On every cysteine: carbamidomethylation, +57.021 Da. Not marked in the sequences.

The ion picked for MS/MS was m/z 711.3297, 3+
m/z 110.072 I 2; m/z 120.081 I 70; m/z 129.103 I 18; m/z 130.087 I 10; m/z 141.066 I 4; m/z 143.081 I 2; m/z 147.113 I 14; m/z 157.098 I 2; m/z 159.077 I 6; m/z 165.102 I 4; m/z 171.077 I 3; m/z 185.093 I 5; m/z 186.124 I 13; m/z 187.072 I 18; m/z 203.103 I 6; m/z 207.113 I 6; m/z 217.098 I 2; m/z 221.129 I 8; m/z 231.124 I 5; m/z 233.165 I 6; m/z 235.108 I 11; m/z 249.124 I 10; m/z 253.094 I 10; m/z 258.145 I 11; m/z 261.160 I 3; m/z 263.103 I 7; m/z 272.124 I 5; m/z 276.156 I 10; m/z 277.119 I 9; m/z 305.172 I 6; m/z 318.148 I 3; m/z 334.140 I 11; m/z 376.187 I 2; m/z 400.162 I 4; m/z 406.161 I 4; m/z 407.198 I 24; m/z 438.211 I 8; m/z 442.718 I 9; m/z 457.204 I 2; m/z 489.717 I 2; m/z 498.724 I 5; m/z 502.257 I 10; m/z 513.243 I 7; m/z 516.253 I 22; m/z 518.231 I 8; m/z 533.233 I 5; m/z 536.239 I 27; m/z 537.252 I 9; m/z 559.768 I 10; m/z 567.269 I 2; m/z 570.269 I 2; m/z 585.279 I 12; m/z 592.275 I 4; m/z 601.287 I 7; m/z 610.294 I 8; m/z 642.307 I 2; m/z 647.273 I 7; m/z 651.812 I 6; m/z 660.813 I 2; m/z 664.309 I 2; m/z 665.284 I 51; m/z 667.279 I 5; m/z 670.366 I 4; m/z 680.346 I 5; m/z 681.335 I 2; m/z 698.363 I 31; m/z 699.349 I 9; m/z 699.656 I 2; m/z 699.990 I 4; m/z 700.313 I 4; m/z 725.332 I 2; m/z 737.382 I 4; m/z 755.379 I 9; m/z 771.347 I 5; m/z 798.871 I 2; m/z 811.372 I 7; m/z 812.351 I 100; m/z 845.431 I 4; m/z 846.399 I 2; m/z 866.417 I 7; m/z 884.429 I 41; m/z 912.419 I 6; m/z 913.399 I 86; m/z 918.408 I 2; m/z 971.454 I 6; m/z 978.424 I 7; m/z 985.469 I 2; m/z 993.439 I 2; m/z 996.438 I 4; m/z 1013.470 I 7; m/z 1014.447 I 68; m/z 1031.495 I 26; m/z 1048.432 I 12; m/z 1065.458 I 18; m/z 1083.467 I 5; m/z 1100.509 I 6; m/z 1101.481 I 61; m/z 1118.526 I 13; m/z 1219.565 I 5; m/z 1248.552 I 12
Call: GKHDFIGEFSTTFEEMQ[Deamidated]K
Estimated confidence: very high
PTMs: deamidation on Q17 | Chemical formula: C95H138N22O32S | Theoretical neutral mass: 2130.9568 Da | Mass error: +4.9 ppm | Protein match: Copine-7 (CPNE7, Q9UBL6)
Marked peaks: 147.113 y1 | 276.156 y2 | 407.198 y3 | 536.239 y4 | 665.284 y5 | 812.351 y6 | 913.399 y7 | 457.204 y7++ | 1014.447 y8 | 1101.481 y9 | 1248.552 y10 | 186.124 b2 | 438.211 b4 | 585.279 b5 | 698.363 b6 | 755.379 b7 | 884.429 b8 | 442.718 b8++ | 1031.495 b9 | 516.253 b9++ | 1118.526 b10 | 559.768 b10++ | 610.294 b11++ | 660.813 b12++ | 798.871 b14++ | 993.439 b17++ | 129.103 y1-H2O | 130.087 y1-NH3 | 258.145 y2-H2O | 518.231 y4-H2O | 647.273 y5-H2O | 996.438 y8-H2O | 498.724 y8-H2O++ | 1083.467 y9-H2O | 305.172 b3-H2O | 567.269 b5-H2O | 681.335 b6-NH3 | 737.382 b7-H2O | 866.417 b8-H2O | 1100.509 b10-H2O | 601.287 b11-H2O++ | 651.812 b12-H2O++ | 670.366 a6 | 159.077 internal GE-CO | 185.093 internal TT-H2O | 187.072 internal GE | 203.103 internal TT | 207.113 internal FS-CO | 217.098 internal FS-H2O | 221.129 internal TF-CO | 233.165 internal FI-CO | 235.108 internal FS | 249.124 internal TF | 253.094 internal HD | 261.160 internal FI | 263.103 internal DF | 277.119 internal EF | 334.140 internal GEF | 376.187 internal DFI | 400.162 internal HDF | 406.161 internal FEE | 513.243 internal HDFI | 110.072 imm(H) | 120.081 imm(F)

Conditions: The sample was obtained from Homo sapiens. Enzyme used for proteolysis: trypsin. Fragment ions were generated by HCD.